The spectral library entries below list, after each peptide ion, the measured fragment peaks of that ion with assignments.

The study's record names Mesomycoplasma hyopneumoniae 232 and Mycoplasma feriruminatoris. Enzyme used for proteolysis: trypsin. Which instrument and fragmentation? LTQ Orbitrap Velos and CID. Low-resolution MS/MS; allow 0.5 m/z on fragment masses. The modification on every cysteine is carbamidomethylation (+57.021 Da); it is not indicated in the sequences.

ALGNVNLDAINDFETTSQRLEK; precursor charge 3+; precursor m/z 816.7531
410.33  0.021 / 438.27  0.034 <b5-NH3> / 455.46  0.037 / 507.31  0.024 / 535.30  0.021
587.32  0.053 / 588.38  0.103 / 619.86  0.025 <y10²⁺> / 630.14  0.024 / 665.41  0.021
673.53  0.020 <y5> / 719.32  0.023 / 734.73  0.087 <y12²⁺ or b14-H2O²⁺> / 750.20  0.023 / 760.37  0.033 <y6>
781.61  0.020 / 787.76  0.032 / 791.03  0.063 <y13²⁺> / 826.69  0.114 <y14²⁺> / 875.28  0.026
884.22  0.427 <y15²⁺> / 885.10  0.041 / 940.71  0.342 <y16²⁺> / 941.54  0.033 / 944.85  0.023
980.51  0.021 / 988.91  0.054 / 989.78  0.048 / 997.80  1.000 <y17²⁺> / 998.61  0.077
1002.77  0.034 / 1047.30  0.188 <y18²⁺> / 1048.23  0.027 / 1091.56  0.029 <y9> / 1104.46  0.082 <y19²⁺>
1124.28  0.070 / 1132.94  0.407 <y20²⁺> / 1133.75  0.086 / 1195.13  0.027 / 1238.79  0.027 <y10>
Match confidence: 0.99

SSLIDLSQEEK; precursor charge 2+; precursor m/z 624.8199
270.09  0.208 <b3-H2O> / 276.10  0.044 <y2> / 288.06  0.124 <b3> / 373.14  0.085 <a4> / 387.09  0.092 <y3-H2O>
401.17  0.121 <b4> / 405.20  0.058 <y3> / 480.24  0.036 / 481.27  0.044 <y8²⁺> / 497.32  0.026
498.30  0.096 <b5-H2O> / 515.24  0.033 <y4-H2O> / 516.24  0.130 <b5> / 533.18  0.115 <y4> / 537.87  0.153 <y9²⁺>
567.40  0.037 / 568.30  0.030 / 571.98  0.061 / 575.28  0.029 / 581.45  0.047 <y10²⁺>
583.35  0.029 / 585.29  0.040 / 593.35  0.056 / 597.60  0.035 / 629.34  0.032 <b6>
712.02  0.026 / 716.35  0.060 / 733.33  0.253 <y6> / 734.40  0.046 <y6 13C> / 830.31  0.053 <y7-H2O>
831.45  0.036 <y7-H2O 13C> / 844.39  0.034 <b8> / 848.38  1.000 <y7> / 849.35  0.226 <y7 13C> / 857.54  0.044
961.45  0.364 <y8> / 962.47  0.093 <y8 13C> / 973.43  0.026 <b9> / 1074.61  0.057 <y9> / 1102.49  0.052 <b10>
Match confidence: 0.99

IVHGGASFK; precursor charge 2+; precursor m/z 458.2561
185.19  0.040 <a2> / 213.14  0.014 / 332.21  0.019 <b3-H2O> / 343.27  0.032 <y7-H2O²⁺> / 350.22  0.083 <b3>
351.36  0.018 <b3 13C> / 352.29  1.000 <y7²⁺> / 353.12  0.025 / 363.88  0.014 / 384.27  0.024
401.92  0.124 <y8²⁺> / 407.11  0.015 / 509.32  0.027 <y5> / 539.32  0.017 / 557.19  0.021
558.35  0.015 / 566.33  0.235 <y6> / 567.30  0.059 <y6 13C> / 575.38  0.014 / 703.41  0.196 <y7>
704.39  0.065 <y7 13C> / 751.48  0.011 / 769.53  0.012
Match confidence: 0.99

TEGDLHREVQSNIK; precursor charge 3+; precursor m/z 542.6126
203.08  0.043 <a2> / 231.06  0.037 <b2> / 398.04  0.015 / 403.25  0.012 / 408.75  0.023
460.38  0.016 / 461.39  0.027 / 466.16  0.101 <y12³⁺> / 469.77  0.038 <b8²⁺> / 478.94  0.014
487.19  0.032 <y8²⁺> / 487.94  0.024 / 503.12  0.035 / 509.36  0.015 / 510.59  0.045
515.30  0.015 / 516.12  0.019 / 555.93  0.062 <y9²⁺> / 583.35  0.020 <b10²⁺> / 589.32  0.024 <y5>
612.53  0.159 <y10²⁺> / 613.45  0.022 / 625.51  0.038 / 661.08  0.019 / 670.10  0.051 <y11²⁺>
670.96  0.023 / 674.79  0.016 / 675.62  0.026 / 684.03  0.021 <b12²⁺> / 689.64  0.037
698.60  1.000 <y12²⁺> / 699.41  0.173 / 713.70  0.015 / 731.79  0.016 / 740.69  0.024
754.26  0.017 / 763.04  0.098 <y13²⁺> / 764.02  0.026 / 795.59  0.023 / 822.48  0.016
Match confidence: 0.99

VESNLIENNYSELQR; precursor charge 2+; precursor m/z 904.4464
303.16  0.063 <y2> / 416.25  0.150 <y3> / 426.18  0.042 / 498.34  0.045 / 543.27  0.100 <b5>
545.35  0.132 <y4> / 575.32  0.104 / 611.38  0.047 / 632.39  0.352 <y5> / 633.35  0.085 <y5 13C>
638.45  0.050 <b6-H2O> / 639.35  0.088 <b6-NH3> / 656.37  0.106 <b6> / 657.47  0.040 <b6 13C> / 768.42  0.055 <b7-NH3>
781.67  0.057 <y13-H2O²⁺> / 785.42  0.045 <b7> / 790.39  0.043 <y13²⁺> / 791.02  0.040 / 795.45  0.215 <y6>
796.50  0.077 <y6 13C> / 909.54  0.051 <y7> / 1006.58  0.048 <y8-NH3> / 1023.53  0.462 <y8> / 1024.53  0.208 <y8 13C>
1118.67  0.045 / 1134.56  0.065 <y9-H2O> / 1135.57  0.131 <y9-NH3> / 1136.65  0.068 <y9-NH3 13C> / 1152.61  1.000 <y9>
1153.59  0.521 <y9 13C> / 1154.57  0.114 / 1159.65  0.053 <b10-NH3> / 1176.61  0.078 <b10> / 1248.78  0.075
1265.66  0.446 <y10> / 1266.66  0.266 <y10 13C> / 1267.70  0.067 / 1378.79  0.070 <y11> / 1633.92  0.039 <b14>
Match confidence: 0.99